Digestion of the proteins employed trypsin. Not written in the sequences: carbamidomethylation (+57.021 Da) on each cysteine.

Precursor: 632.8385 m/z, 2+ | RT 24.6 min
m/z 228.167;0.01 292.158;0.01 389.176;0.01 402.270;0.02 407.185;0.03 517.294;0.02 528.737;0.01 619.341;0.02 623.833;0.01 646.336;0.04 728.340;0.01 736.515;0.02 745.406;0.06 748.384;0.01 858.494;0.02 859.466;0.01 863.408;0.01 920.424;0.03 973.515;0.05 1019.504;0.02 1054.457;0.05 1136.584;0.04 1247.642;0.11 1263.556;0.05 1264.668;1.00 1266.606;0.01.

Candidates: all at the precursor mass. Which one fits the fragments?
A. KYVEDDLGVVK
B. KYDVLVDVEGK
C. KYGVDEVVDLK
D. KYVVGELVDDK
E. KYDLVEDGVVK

Choice E (KYDLVEDGVVK).

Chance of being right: 0.99
Annotated peaks: 389.18 -> b3-H2O, 402.27 -> y4, 407.19 -> b3, 517.29 -> y5, 619.34 -> b5, 623.83 -> precursor-H2O²⁺, 646.34 -> y6, 745.41 -> y7, 748.38 -> b6, 858.49 -> y8, 863.41 -> b7, 920.42 -> b8, 973.52 -> y9, 1019.50 -> b9, 1136.58 -> y10, 1264.67 -> precursor